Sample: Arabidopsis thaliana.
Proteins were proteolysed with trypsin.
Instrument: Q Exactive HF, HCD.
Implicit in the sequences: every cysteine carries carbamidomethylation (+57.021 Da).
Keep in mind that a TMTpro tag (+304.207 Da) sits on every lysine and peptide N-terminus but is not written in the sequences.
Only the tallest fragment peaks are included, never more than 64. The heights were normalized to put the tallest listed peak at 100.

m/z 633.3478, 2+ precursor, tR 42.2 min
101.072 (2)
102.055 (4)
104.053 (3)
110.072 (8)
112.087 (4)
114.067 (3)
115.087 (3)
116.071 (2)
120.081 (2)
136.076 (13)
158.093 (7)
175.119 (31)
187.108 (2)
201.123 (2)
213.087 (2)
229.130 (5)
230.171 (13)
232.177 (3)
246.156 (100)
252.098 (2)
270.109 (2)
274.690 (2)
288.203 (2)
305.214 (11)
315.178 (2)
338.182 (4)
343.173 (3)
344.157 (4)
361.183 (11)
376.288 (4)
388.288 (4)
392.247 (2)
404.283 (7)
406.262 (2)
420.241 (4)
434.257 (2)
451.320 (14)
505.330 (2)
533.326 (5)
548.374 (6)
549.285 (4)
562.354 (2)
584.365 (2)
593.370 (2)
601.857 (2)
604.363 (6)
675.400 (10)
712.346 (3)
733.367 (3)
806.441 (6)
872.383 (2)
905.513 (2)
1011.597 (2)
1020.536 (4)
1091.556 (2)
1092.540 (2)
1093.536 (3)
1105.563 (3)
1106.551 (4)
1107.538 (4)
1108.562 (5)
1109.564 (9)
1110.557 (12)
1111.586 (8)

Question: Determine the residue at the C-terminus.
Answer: R, that is, arginine.

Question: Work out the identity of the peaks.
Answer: y_1 175.119, y_2 246.156, y_3 361.183, y_7 733.367, b_1 404.283, b_2 533.326, b_3 604.363, b_4 675.400, b_5 806.441, b_6 905.513, b_7 1020.536, y_1-NH3 158.093, y_2-NH3 229.130, y_3-H2O 343.173, y_3-NH3 344.157, a_1 376.288, a_2 505.330, imm. E 102.055, imm. M 104.053, imm. R-NH3 112.087, cleaved tag 305.214

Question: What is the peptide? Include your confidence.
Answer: VEAAMVN[+0.9840]AR
Estimated confidence: confident, 99%
Lower-ranked matches: none

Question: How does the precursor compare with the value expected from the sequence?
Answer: Expected m/z 633.3458; deviation +3.2 ppm.

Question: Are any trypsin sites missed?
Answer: There are none.

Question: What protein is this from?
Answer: NADH dehydrogenase [ubiquinone] iron-sulfur protein 1, mitochondrial (EMB1467, Q9FGI6), residues 449 to 457 (shared; other genes: 5).